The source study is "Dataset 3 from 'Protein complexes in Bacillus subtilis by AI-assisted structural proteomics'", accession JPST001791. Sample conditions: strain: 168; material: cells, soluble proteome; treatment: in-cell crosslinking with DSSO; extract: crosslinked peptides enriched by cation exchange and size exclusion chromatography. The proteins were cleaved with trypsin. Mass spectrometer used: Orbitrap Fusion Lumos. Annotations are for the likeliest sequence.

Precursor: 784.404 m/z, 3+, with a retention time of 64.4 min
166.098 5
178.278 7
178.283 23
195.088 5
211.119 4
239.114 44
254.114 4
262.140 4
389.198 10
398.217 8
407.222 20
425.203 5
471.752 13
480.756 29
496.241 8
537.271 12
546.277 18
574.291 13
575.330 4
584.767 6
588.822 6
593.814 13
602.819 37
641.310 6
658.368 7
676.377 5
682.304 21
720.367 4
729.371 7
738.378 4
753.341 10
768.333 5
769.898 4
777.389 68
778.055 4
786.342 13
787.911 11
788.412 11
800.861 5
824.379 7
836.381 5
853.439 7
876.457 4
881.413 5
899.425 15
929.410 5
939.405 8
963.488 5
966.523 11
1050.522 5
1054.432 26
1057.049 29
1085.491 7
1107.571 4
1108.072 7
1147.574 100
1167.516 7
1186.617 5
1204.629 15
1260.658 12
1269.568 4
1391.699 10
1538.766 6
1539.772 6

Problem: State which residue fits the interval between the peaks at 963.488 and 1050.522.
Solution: The peaks are 87.034 apart, matching serine (S) with residue mass 87.032.

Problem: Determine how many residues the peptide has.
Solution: The peptide has 21 residues.

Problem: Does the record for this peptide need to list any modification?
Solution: Nope.

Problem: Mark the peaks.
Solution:
mz,ion
211.119,a(2)
239.114,b(2)
389.198,y(7)++
398.217,b(7)-H2O++
407.222,b(7)++
471.752,b(8)-H2O++
480.756,b(8)++
537.271,b(9)-H2O++
546.277,b(9)++
574.291,y(11)++
575.330,int(PLNIH)
593.814,b(10)-H2O++
602.819,b(10)++
658.368,b(6)-H2O
676.377,b(6)
729.371,b(13)-H2O++
738.378,b(13)++
777.389,y(7)
787.911,b(14)++
788.412,b(14)++ 13C
876.457,y(8)
963.488,y(9)
1050.522,y(10)
1057.049,y(19)++
1107.571,y(20)++
1108.072,y(20)++ 13C
1147.574,y(11)
1186.617,b(10)-H2O
1204.629,b(10)
1260.658,y(12)
1391.699,y(13)
1538.766,y(14)
1539.772,y(14) 13C

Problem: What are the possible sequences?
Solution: HTPLNIHFMLPSSVPAASFER (prob. 99%)
Likely also present: EHGSFEVIGETLDDAAGEAYDK/3 at m/z 785.02, with y(2) 262.140, y(3) 425.203, y(4) 496.241, y(6) 682.304, y(7) 753.341, b(7) 786.342, y(8) 824.379, b(8) 899.425, y(9) 939.405, y(10) 1054.432, b(10) 1085.491, y(11) 1167.516